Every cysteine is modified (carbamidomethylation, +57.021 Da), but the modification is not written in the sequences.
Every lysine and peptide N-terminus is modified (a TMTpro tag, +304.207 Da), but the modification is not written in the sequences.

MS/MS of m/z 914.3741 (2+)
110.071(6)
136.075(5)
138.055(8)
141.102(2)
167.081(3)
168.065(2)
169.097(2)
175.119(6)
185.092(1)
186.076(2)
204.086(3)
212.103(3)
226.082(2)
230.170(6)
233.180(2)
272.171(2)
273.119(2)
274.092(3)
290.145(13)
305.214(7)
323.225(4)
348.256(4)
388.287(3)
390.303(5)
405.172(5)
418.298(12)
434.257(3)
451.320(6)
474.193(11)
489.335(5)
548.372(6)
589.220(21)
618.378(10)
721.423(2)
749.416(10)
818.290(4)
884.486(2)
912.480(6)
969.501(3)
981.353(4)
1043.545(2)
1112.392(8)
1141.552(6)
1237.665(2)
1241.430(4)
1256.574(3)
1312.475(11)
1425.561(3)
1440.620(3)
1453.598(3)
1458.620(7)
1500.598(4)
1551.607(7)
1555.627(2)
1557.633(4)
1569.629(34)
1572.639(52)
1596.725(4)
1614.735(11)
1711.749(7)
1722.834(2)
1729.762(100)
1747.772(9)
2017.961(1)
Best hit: LAEMYGGDDS[Phospho]DRD [99%]
Calculated monoisotopic mass: 1826.7355 Da
Precursor error: -1.0 ppm
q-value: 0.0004
Organism: Rattus norvegicus
Residues whose order the peaks leave open: G7-D8, R12-D13
Labelled peaks:
290.15 → y2+
405.17 → y3+
418.30 → b1+
489.34 → b2+
618.38 → b3+
749.42 → b4+
912.48 → b5+
969.50 → b6+
1141.55 → b8+
1256.57 → b9+
273.12 → y2-NH3+
474.19 → y4-H3PO4+
589.22 → y5-H3PO4+
818.29 → y8-H3PO4+
981.35 → y9-H3PO4+
1112.39 → y10-H3PO4+
1241.43 → y11-H3PO4+
1312.48 → y12-H3PO4+
1440.62 → b11-H3PO4+
1596.73 → b12-H3PO4+
390.30 → a1+
721.42 → a4+
884.49 → a5+
136.08 → Imm-Y
305.21 → whole tag

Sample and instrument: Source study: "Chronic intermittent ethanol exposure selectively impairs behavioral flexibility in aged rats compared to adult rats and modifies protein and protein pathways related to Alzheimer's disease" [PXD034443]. The sample derives from Rattus norvegicus. Experimental condition: material: hippocampus; time: aged (70 weeks old at start); extract: phosphopeptide enrichment; tmt mix: ethanol gavage and water gavage rats; fraction: 4. Proteolysis: trypsin. The instrument used was Q Exactive HF.